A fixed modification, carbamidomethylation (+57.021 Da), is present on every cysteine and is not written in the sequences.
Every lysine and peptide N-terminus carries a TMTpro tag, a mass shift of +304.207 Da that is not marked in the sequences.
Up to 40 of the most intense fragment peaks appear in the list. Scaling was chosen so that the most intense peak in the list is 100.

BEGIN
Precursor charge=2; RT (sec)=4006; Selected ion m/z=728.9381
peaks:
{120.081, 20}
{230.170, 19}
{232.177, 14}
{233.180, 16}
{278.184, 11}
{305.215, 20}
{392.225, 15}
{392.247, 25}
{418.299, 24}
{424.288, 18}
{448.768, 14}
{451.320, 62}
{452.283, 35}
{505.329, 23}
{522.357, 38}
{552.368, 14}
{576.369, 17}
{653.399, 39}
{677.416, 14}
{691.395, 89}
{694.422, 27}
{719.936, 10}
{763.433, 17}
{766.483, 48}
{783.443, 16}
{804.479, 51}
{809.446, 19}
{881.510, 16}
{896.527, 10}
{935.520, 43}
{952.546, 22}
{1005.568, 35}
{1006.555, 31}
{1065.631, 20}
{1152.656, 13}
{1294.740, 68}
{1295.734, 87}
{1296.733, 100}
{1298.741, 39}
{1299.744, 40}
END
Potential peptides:
- SIADLMAK (prob. 0.55)
- SIDALMAK (prob. 0.20)
Precursor neutral mass: 1455.862 Da
Ions assigned (best match): b4+ 691.395; y1+ 451.320; b5+ 804.479; y4+ 766.483; b6+ 935.520; y3+ 653.399; y2+ 522.357; b7+ 1006.555; b1+ 392.247; b2+ 505.329; y6+ 952.546; y7+ 1065.631; intact tag 305.215; b3+ 576.369; y5+ 881.510; p-H2O++ 719.936

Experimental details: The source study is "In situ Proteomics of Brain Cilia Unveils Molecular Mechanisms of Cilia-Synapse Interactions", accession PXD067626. organism=Mus musculus. Sample details: extract: streptavidin-enriched biotinylated proteins; fraction: fraction 9. Proteins were proteolysed with trypsin. Peptide fragmentation: HCD.